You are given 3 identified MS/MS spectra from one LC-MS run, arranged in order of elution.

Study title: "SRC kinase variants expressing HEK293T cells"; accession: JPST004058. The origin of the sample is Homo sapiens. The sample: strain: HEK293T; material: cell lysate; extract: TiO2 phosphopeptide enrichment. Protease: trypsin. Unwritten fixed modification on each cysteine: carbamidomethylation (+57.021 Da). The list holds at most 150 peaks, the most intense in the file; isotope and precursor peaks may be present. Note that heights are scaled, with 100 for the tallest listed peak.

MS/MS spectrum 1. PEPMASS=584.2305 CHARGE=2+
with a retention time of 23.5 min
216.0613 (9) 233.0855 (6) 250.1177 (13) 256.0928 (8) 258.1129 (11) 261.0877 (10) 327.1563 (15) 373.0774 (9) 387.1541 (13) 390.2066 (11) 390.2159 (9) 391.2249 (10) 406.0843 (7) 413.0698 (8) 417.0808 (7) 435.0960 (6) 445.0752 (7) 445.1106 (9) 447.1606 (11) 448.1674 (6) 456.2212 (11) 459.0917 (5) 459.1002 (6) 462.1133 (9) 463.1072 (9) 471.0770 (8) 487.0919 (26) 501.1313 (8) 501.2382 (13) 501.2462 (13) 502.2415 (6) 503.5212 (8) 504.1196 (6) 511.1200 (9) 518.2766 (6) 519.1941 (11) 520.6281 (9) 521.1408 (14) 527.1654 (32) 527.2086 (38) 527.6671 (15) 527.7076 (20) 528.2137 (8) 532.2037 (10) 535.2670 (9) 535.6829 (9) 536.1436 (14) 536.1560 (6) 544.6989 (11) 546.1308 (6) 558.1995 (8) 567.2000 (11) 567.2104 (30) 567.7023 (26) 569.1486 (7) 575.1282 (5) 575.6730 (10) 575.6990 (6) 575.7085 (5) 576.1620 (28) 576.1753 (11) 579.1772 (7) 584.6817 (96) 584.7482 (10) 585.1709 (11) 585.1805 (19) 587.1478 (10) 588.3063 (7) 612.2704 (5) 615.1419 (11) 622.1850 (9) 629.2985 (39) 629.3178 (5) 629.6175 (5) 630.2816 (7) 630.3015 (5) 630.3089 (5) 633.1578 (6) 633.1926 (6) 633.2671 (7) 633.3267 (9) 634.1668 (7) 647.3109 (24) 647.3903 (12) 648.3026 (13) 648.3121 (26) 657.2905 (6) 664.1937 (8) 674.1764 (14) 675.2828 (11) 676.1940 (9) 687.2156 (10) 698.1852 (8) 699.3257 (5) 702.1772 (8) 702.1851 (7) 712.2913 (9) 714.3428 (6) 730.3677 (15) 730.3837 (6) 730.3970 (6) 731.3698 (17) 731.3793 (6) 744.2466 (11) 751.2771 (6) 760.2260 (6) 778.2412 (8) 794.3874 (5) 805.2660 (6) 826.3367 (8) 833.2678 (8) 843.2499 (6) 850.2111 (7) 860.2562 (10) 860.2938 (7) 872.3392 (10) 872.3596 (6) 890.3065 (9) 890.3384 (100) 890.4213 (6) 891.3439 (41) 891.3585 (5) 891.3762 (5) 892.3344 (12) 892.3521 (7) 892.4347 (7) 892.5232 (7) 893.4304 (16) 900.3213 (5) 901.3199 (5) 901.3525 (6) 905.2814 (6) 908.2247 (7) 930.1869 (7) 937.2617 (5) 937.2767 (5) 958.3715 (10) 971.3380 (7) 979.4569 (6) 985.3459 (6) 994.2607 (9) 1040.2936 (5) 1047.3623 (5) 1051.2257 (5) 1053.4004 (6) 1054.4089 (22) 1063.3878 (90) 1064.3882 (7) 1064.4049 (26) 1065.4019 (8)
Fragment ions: y3 +WGK = 390.2159; y4 +Q = 518.2766; y5 +E = 647.3109; y6 +Y[Phospho] = 890.3384; y7 +Y = 1053.4004; y7^2+ = 527.2086; b3 +NYY[Phospho] = 521.1408; b5 +EQ = 778.2412; y4-NH3 = 501.2462; y5-H2O = 629.2985; y5-NH3 = 630.2816; y6-H2O = 872.3392; b2-NH3 = 261.0877; b3-NH3 = 504.1196; b4-NH3 = 633.1578; b5-H2O = 760.2260; a2 = 250.1177; precursor-NH3^2+ = 575.7085; internal-YY[Phospho]E = 536.1436; internal-Y[Phospho]EQW = 687.2156; y7^2+ iso1 = 527.7076; y7^2+ iso2 = 528.2137; y6 iso1 = 891.3439
What it could be: {"NYY[Phospho]EQWGK": "confident, 99%"}
Species: Homo sapiens

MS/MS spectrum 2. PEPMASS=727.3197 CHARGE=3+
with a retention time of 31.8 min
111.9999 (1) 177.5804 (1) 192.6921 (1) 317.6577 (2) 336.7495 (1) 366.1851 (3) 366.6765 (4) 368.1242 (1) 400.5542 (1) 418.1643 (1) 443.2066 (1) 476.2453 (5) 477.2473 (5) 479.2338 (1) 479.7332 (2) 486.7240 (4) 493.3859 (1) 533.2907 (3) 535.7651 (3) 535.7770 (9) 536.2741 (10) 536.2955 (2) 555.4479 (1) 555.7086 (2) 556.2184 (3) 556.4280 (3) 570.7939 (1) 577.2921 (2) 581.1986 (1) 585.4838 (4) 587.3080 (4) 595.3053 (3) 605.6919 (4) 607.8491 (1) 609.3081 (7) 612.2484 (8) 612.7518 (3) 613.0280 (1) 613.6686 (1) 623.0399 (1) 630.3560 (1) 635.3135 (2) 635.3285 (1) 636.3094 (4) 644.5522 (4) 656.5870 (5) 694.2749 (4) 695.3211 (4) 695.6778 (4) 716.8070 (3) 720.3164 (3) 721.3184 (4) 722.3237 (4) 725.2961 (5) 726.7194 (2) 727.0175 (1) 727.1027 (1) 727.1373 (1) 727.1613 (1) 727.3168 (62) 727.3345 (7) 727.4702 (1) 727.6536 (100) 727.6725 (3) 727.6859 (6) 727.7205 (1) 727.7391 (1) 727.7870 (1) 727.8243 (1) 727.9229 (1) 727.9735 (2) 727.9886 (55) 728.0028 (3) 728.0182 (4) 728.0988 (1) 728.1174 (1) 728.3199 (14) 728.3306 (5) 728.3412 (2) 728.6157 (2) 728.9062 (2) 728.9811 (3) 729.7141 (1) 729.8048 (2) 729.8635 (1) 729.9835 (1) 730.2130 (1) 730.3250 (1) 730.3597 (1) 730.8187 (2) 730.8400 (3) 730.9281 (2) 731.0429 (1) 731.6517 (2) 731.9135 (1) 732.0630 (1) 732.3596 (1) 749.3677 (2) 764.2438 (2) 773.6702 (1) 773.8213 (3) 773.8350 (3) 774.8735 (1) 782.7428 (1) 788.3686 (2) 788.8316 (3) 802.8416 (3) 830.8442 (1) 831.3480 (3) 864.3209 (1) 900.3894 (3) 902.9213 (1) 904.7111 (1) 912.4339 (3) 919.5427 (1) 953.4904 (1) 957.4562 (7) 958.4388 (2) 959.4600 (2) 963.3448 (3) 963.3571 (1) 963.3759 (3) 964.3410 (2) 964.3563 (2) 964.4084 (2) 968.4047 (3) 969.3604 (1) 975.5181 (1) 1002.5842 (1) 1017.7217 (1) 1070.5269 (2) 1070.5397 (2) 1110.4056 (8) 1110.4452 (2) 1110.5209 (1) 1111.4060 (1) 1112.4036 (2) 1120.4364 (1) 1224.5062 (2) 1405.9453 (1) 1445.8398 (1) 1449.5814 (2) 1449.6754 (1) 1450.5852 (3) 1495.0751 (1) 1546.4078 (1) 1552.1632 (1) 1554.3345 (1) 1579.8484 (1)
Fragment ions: y4 = 476.2453; y6 +DE = 720.3164; y7 +Y[Phospho] = 963.3448; y8 +F = 1110.4056; y8^2+ = 555.7086; y9^2+ +L = 612.2484; y11 +PE = 1449.5814; y11^2+ = 725.2961; y12^2+ +P = 773.8213; y14^2+ +GG = 830.8442; b5 = 577.2921; b6^2+ +G = 317.6577; b7^2+ +P = 366.1851; b9 +PE = 957.4562; b9^2+ = 479.2338; b10 +L = 1070.5397; b10^2+ = 535.7770; b11^2+ +F = 609.3081; b12^2+ +Y[Phospho] = 730.8187; precursor-H2O^3+ = 721.3184; precursor^3+ = 727.3168; b10^2+ iso1 = 536.2741; y9^2+ iso1 = 612.7518; precursor^3+ iso1 = 727.6536; y14^2+ iso1 = 831.3480; y7 iso1 = 964.3410; y8 iso1 = 1111.4060
What it could be: {"RPEHGGPPELFY[Phospho]DETEAR": "confident, 99%"}
Species: Homo sapiens

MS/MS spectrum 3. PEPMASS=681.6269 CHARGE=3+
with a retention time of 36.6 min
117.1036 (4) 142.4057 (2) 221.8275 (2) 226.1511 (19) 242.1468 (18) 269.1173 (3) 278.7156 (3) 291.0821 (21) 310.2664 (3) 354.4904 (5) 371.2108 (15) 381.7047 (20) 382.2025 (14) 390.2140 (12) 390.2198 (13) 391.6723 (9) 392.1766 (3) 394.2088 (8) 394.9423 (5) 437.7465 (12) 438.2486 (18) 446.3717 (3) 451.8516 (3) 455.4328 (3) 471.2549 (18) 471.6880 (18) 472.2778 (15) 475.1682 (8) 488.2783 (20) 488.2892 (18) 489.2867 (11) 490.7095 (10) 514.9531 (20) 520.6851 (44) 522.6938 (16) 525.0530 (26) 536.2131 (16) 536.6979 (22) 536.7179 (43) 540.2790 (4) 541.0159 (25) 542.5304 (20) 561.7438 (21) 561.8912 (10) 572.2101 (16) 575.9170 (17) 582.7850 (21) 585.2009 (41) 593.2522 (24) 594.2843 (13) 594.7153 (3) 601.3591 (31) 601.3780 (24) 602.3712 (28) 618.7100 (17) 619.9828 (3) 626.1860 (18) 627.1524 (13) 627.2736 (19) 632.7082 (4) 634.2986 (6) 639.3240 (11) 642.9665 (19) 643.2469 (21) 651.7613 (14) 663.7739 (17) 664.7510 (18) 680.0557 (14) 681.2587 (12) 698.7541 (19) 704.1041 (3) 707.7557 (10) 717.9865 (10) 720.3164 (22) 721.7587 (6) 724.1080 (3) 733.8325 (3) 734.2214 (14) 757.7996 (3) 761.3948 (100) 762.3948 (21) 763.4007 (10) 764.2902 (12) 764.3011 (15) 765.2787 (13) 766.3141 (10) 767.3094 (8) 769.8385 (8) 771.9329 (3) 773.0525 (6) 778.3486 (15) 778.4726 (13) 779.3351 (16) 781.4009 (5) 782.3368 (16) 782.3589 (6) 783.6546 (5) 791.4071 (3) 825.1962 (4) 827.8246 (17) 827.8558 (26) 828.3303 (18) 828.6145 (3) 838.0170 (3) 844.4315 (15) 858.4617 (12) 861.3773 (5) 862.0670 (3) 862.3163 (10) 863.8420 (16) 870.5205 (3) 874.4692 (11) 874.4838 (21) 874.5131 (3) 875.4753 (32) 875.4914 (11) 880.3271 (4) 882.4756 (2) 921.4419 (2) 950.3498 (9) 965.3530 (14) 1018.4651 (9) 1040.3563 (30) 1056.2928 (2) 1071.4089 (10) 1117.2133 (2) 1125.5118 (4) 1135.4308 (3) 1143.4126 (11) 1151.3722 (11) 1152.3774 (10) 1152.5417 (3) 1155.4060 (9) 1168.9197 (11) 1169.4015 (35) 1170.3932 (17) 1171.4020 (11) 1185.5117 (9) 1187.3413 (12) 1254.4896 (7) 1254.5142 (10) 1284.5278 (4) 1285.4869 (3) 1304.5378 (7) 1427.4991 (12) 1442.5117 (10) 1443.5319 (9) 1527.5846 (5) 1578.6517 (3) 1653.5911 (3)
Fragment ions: y4 = 488.2783; y5 +L = 601.3591; y6 +C = 761.3948; y7 +L = 874.4838; y7^2+ = 437.7465; b2 +KP = 226.1511; b7 = 880.3271; b8 +C = 1040.3563; b8^2+ = 520.6851; b9 +E = 1169.4015; b9^2+ = 585.2009; b11 +LC = 1442.5117; b11^2+ = 721.7587; b13^2+ +LV = 827.8246; y4-NH3 = 471.2549; b4-H2O = 394.2088; b7-H3PO4 = 782.3368; b7-H2O = 862.3163; b7-H3PO4^2+ = 391.6723; b8-H3PO4^2+ = 471.6880; b9-H3PO4 = 1071.4089; b9-H2O = 1151.3722; b9-H3PO4^2+ = 536.2131; b7-H3PO4^2+ iso1 = 392.1766; y6 iso1 = 762.3948; y6 iso2 = 763.4007; b13^2+ iso1 = 828.3303; y7 iso1 = 875.4914; b9-H2O iso1 = 1152.3774
What it could be: {"KPEGS[Phospho]WDCELCLVQNK": "confident, 99%"}
Species: Homo sapiens